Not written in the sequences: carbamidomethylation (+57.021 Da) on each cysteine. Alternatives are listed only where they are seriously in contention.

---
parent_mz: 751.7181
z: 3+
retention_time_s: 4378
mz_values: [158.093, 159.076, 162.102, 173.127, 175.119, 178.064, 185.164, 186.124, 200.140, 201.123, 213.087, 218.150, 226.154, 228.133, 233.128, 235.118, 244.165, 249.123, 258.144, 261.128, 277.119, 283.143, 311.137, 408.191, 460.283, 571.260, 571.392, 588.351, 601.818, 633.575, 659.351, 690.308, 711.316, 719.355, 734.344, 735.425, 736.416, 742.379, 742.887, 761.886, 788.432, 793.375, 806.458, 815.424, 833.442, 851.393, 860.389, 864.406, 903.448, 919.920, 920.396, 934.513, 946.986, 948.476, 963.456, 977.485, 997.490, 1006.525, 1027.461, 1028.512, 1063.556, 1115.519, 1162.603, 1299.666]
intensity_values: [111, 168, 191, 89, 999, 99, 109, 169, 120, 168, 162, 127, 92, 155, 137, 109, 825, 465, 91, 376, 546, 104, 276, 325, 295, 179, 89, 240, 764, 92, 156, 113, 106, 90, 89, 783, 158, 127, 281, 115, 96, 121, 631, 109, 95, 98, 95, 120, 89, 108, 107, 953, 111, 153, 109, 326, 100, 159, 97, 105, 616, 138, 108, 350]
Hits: {"FETSAKEAINVEQAFQTIAR": "very strong"}
Theoretical neutral mass: 2252.1437 Da | Share of listed intensity explained: 47% | Backbone bonds with an ion: 12 of 19 | Protein: Ras-related protein Rab-7a (RAB7A, P51149) | Protein positions: 152-171 | Taxon: Homo sapiens | Precursor neutral mass: 2252.132 Da
What each peak is: 175.12 y1, 934.51 y8, 735.43 y6, 806.46 y7, 1063.56 y9, 277.12 b2, 249.12 a2, 977.49 b9, 460.28 y4, 588.35 y5, 159.08 int SA, 228.13 int IN, 793.38 b7, 200.14 int AK, 864.41 b8, 158.09 y1-NH3, 1162.60 y10, 788.43 y7-H2O, 258.14 int KE

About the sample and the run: Biological source: Homo sapiens. Sample details: clinical group: rheumatoid arthritis; material: CD19+ B cells; method: LC-MS/MS Q Exactive. Fragmentation by HCD.